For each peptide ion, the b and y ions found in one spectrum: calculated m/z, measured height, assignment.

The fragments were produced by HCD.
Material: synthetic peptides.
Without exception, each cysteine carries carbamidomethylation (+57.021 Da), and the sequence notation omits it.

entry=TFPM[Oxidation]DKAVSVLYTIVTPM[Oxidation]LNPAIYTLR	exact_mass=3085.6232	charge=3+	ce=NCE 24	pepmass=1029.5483
  (175.119,138) [y1]
  (249.123,33) [b2]
  (288.203,57) [y2]
  (389.251,101) [y3]
  (546.773,54) [b10++]
  (552.314,142) [y4]
  (603.315,226) [b11++]
  (652.855,591) [y11++]
  (665.398,37) [y5]
  (684.847,83) [b12++]
  (703.379,312) [y12++]
  (735.371,233) [b13++]
  (791.913,54) [b14++]
  (807.371,43) [b7]
  (833.488,221) [y7]
  (841.447,174) [b15++]
  (891.971,222) [b16++]
  (906.439,69) [b8]
  (947.531,127) [y8]
  (993.471,59) [b9]
  (1092.539,131) [b10]
  (1127.578,72) [b20++]
  (1205.623,123) [b11]
  (1207.650,65) [y10]
  (1304.703,1000) [y11]
  (1368.687,57) [b12]
  (1405.751,463) [y12]
  (1504.819,219) [y13]
  (1582.819,58) [b14]
  (1681.887,62) [b15]

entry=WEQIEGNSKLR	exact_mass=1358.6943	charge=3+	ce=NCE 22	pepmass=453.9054
  (175.119,31) [y1]
  (252.169,16) [y4++]
  (288.203,37) [y2]
  (309.190,22) [y5++]
  (316.129,335) [b2]
  (337.701,197) [y6++]
  (402.222,151) [y7++]
  (416.298,24) [y3]
  (444.188,76) [b3]
  (458.764,426) [y8++]
  (503.330,46) [y4]
  (522.793,1000) [y9++]
  (557.272,25) [b4]
  (587.315,894) [y10++]
  (593.299,4) [b10++]
  (617.373,19) [y5]
  (674.394,105) [y6]
  (686.314,6) [b5]
  (803.437,118) [y7]
  (916.521,47) [y8]

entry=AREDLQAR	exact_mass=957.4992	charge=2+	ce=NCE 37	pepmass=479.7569
  (175.119,1000) [y1]
  (246.156,159) [y2]
  (472.215,820) [b4]
  (487.299,659) [y4]
  (585.299,299) [b5]
  (602.326,576) [y5]
  (713.358,592) [b6]
  (731.368,688) [y6]

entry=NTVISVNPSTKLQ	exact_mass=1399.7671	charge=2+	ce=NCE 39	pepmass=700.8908
  (147.076,216) [y1]
  (216.098,1000) [b2]
  (260.160,146) [y2]
  (315.166,649) [b3]
  (337.198,40) [y6++]
  (388.255,349) [y3]
  (428.250,67) [b4]
  (489.303,184) [y4]
  (515.282,26) [b5]
  (576.335,64) [y5]
  (614.351,17) [b6]
  (673.388,536) [y6]
  (787.431,139) [y7]
  (886.499,29) [y8]
  (973.531,121) [y9]
  (1086.615,76) [y10]
  (1185.684,15) [y11]

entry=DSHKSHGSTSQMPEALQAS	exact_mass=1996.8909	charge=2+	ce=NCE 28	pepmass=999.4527
  (106.050,39) [y1]
  (305.146,121) [y3]
  (340.125,82) [b3]
  (468.220,91) [b4]
  (642.275,173) [b12++]
  (715.362,524) [y7]
  (755.323,283) [b14++]
  (790.842,701) [b15++]
  (836.365,73) [b8]
  (846.403,114) [y8]
  (847.384,800) [b16++]
  (911.413,1000) [b17++]
  (937.412,74) [b9]
  (941.939,94) [y18++]
  (946.931,813) [b18++]
  (1152.503,167) [b11]
  (1283.543,448) [b12]

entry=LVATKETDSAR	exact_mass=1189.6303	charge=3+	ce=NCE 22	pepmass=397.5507
  (175.119,10) [y1]
  (213.160,125) [b2]
  (333.188,21) [y3]
  (403.704,94) [y7++]
  (448.215,22) [y4]
  (454.228,85) [y8++]
  (489.746,1000) [y9++]
  (539.280,228) [y10++]
  (549.263,28) [y5]
  (678.305,57) [y6]
  (806.400,12) [y7]

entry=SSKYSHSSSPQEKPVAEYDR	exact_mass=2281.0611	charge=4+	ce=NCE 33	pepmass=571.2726
  (175.071,162) [b2]
  (175.119,259) [y1]
  (290.146,28) [y2]
  (345.664,169) [b6++]
  (389.180,153) [b7++]
  (425.209,607) [y7++]
  (432.696,41) [b8++]
  (444.558,188) [y11+++]
  (453.209,146) [y3]
  (466.230,61) [b4]
  (476.212,163) [b9++]
  (489.256,62) [y8++]
  (510.911,58) [b14+++]
  (524.738,41) [b10++]
  (543.934,48) [b15+++]
  (553.262,40) [b5]
  (577.276,107) [y15+++]
  (582.252,137) [y4]
  (588.768,194) [b11++]
  (606.287,57) [y16+++]
  (653.289,719) [y5]
  (660.641,135) [y17+++]
  (666.333,495) [y11++]
  (690.321,108) [b6]
  (703.324,193) [b19+++]
  (703.340,193) [y18+++]
  (709.849,169) [y12++]
  (717.336,103) [b13++]
  (732.350,84) [y19+++]
  (752.357,232) [y6]
  (753.365,219) [y13++]
  (777.353,61) [b7]
  (796.881,287) [y14++]
  (849.410,1000) [y7]
  (951.417,101) [b9]

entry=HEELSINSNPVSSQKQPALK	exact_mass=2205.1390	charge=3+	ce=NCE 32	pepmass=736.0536
  (147.113,292) [y1]
  (260.197,216) [y2]
  (267.109,552) [b2]
  (331.234,26) [y3]
  (396.151,213) [b3]
  (412.201,160) [b7++]
  (428.287,749) [y4]
  (450.269,38) [y8++]
  (455.717,177) [b8++]
  (493.785,206) [y9++]
  (509.235,308) [b4]
  (512.738,115) [b9++]
  (556.345,125) [y5]
  (561.265,177) [b10++]
  (591.846,779) [y11++]
  (596.267,454) [b5]
  (610.799,22) [b11++]
  (648.867,81) [y12++]
  (684.440,130) [y6]
  (709.352,461) [b6]
  (749.405,125) [y14++]
  (805.947,73) [y15++]
  (812.499,103) [y7]
  (823.394,335) [b7]
  (849.463,192) [y16++]
  (889.937,121) [b16++]
  (899.531,375) [y8]
  (906.005,101) [y17++]
  (910.427,289) [b8]
  (938.463,28) [b17++]
  (970.526,252) [y18++]
  (973.982,39) [b18++]
  (986.563,1000) [y9]
  (1024.469,774) [b9]
  (1035.047,124) [y19++]
  (1085.631,174) [y10]
  (1182.684,621) [y11]
  (1220.591,42) [b11]
  (1296.727,28) [y12]

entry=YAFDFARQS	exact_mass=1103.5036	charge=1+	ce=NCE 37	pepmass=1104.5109
  (234.108,90) [y2]
  (235.108,947) [b2]
  (382.176,165) [b3]
  (390.210,85) [y3]
  (461.247,88) [y4]
  (497.203,500) [b4]
  (608.315,1000) [y5]
  (644.271,83) [b5]
  (715.309,51) [b6]
  (723.342,38) [y6]
  (871.410,253) [b7]
  (941.448,32) [y8]
  (999.468,66) [b8]

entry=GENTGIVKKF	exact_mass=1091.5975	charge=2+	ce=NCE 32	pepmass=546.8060
  (166.086,360) [y1]
  (187.071,1000) [b2]
  (294.181,938) [y2]
  (301.114,339) [b3]
  (317.718,7) [y5++]
  (346.229,42) [y6++]
  (396.753,198) [y7++]
  (402.162,249) [b4]
  (422.276,706) [y3]
  (453.774,684) [y8++]
  (459.183,131) [b5]
  (464.267,69) [b9++]
  (518.295,96) [y9++]
  (521.345,432) [y4]
  (572.267,111) [b6]
  (634.429,140) [y5]
  (671.336,54) [b7]
  (691.450,664) [y6]
  (792.498,317) [y7]
  (799.431,18) [b8]
  (906.541,308) [y8]
  (927.526,69) [b9]

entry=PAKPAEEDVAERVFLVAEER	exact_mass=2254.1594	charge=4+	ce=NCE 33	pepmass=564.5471
  (169.097,144) [b2]
  (175.119,163) [y1]
  (252.624,28) [y4++]
  (297.192,146) [b3]
  (297.666,54) [b6++]
  (302.158,49) [y5++]
  (304.162,316) [y2]
  (362.187,96) [b7++]
  (419.701,371) [b8++]
  (431.886,94) [b12+++]
  (433.204,180) [y3]
  (464.909,135) [b13+++]
  (469.235,58) [b9++]
  (481.769,21) [y8++]
  (504.241,631) [y4]
  (504.753,33) [b10++]
  (513.932,56) [b14+++]
  (551.626,25) [b15+++]
  (559.819,65) [y9++]
  (594.325,62) [b6]
  (603.310,316) [y5]
  (624.341,241) [y10++]
  (647.325,57) [b12++]
  (653.665,168) [y17+++]
  (659.859,1000) [y11++]
  (696.364,101) [y18+++]
  (696.859,145) [b13++]
  (709.394,450) [y12++]
  (716.394,140) [y6]
  (720.043,30) [y19+++]
  (723.367,48) [b7]
  (766.907,527) [y13++]
  (770.394,271) [b14++]
  (826.936,261) [b15++]
  (831.428,229) [y14++]
  (838.394,123) [b8]
  (863.462,44) [y7]
  (876.470,28) [b16++]
  (895.950,42) [y15++]
  (931.468,40) [y16++]
  (979.995,166) [y17++]
  (1008.500,43) [b10]